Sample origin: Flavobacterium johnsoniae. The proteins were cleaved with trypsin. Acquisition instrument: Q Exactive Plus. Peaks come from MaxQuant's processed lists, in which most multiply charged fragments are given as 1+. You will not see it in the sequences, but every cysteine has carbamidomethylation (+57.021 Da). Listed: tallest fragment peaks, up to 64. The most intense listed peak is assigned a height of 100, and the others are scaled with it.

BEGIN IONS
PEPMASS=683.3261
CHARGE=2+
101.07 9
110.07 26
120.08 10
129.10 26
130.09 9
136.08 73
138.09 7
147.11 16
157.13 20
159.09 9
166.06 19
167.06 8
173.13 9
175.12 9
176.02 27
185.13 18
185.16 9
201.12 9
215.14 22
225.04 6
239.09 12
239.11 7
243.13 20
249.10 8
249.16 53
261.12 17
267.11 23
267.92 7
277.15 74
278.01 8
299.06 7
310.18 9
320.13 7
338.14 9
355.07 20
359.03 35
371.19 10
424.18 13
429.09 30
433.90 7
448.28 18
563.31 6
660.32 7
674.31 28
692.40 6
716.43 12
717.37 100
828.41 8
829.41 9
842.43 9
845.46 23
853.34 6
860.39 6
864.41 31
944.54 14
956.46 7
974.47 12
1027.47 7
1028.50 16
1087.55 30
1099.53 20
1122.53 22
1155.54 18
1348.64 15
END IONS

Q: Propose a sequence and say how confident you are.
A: [+27.9949]-HTAGEGFTLNYK
Probability correct: 85%
Lower-ranked matches: other (prob. 15%)

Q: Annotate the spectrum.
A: y1 (147.11), y2 (310.18), y7 (842.43), y9 (1028.50), y10 (1099.53), b1 (166.06), b2 (267.11), b3 (338.14), y1-H2O (129.10), y1-NH3 (130.09), b2-H2O (249.10), b3-H2O (320.13), a2 (239.11), precursor-H2O 2+ (674.31), immonium H (110.07), immonium F (120.08), immonium Y (136.08)